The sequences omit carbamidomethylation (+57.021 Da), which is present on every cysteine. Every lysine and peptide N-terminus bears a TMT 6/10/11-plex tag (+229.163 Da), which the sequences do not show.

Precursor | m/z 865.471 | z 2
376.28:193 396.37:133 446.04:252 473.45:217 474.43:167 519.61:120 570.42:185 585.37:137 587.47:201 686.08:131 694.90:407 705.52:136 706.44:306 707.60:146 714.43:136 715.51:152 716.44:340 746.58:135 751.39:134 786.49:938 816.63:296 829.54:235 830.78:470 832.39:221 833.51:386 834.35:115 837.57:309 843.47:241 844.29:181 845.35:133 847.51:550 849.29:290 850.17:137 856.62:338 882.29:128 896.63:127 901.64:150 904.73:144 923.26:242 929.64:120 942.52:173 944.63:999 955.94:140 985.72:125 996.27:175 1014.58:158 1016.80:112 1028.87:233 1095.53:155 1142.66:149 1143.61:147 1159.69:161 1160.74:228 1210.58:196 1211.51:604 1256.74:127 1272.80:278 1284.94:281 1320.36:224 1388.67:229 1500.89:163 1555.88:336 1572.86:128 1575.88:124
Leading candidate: PFLELDTNLPAN(+0.98)R
Probability correct: 0.50
Could also be: PFLELDTN(+0.98)LPANR 0.45
Positional isomers that this scan does not fully resolve.
Fragment assignments (top candidate):
- b3, 587.47
- b4, 716.44
- y7, 786.49
- b5, 829.54
- p-H2O++, 856.62
- y8, 901.64
- b6, 944.63
- y9, 1014.58
- b8-NH3, 1142.66
- y10, 1143.61
- b8, 1159.69
- y11, 1256.74
- b9, 1272.80
- b12, 1555.88

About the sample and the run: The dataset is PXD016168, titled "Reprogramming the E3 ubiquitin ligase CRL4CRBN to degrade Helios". This sample is of Homo sapiens origin. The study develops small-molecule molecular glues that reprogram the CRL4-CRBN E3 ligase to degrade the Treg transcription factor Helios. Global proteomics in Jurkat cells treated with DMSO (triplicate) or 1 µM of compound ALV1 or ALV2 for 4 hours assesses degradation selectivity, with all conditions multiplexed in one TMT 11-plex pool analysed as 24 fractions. Conditions of this sample: run type: fraction series; strain: Jurkat; material: cells; health: T-cell acute lymphoblastic leukemia cell line; time: 4 hours; tmt channels: vehicle (DMSO) x3, ALV1 1 µM, ALV2 1 µM; fraction: 19. The proteins underwent trypsin digestion. The instrument in this experiment was Orbitrap Fusion Lumos; ions were fragmented by CID. Low-resolution MS/MS; allow 0.5 m/z on fragment masses.